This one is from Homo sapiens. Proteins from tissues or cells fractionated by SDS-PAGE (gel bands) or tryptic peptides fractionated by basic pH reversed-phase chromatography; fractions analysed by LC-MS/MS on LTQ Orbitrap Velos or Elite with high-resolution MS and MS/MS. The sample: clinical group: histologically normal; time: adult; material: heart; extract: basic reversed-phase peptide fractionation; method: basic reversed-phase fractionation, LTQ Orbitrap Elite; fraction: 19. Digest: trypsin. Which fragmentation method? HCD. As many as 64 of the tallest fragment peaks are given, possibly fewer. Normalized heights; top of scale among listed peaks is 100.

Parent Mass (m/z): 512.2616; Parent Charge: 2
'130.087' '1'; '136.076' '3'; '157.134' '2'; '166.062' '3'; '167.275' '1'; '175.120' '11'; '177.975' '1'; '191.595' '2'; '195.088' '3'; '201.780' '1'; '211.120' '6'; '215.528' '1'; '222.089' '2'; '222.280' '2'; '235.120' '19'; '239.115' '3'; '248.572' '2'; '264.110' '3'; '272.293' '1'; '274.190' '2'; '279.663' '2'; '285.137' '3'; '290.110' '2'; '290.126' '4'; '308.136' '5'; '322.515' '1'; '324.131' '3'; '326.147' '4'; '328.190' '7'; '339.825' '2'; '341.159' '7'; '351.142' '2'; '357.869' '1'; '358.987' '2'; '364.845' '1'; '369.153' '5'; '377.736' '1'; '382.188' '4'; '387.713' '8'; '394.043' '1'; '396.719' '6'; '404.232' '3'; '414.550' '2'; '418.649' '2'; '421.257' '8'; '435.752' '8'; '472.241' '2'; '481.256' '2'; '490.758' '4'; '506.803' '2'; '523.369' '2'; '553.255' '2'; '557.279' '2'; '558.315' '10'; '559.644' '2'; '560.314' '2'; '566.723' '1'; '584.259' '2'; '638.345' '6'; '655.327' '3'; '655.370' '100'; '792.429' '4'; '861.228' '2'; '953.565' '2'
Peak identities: 175.120 [y1], 274.190 [y2], 421.257 [y3], 558.315 [y4], 279.663 [y4^2+], 655.370 [y5], 328.190 [y5^2+], 792.429 [y6], 396.719 [y6^2+], 369.153 [b3], 404.232 [y3-NH3], 638.345 [y5-NH3], 351.142 [b3-H2O], 341.159 [a3], 211.120 [internal-TH-CO], 235.120 [internal-HP], 239.115 [internal-TH], 285.137 [internal-HF], 382.188 [internal-PHF], 481.256 [internal-PHFV]
Leading candidate: [Carbamyl]-STHPHFVR
Confidence: 0.99
Other contenders: none
PTMs: carbamylation on the N-terminus; Molecular formula: C45H66N16O12; Calculated monoisotopic mass: 1022.5046 Da; Mass error: +3.9 ppm; Backbone bonds with an ion: 6 of 7; Observed mass: 1022.509 Da; Order not shown by the fragments: S1-T2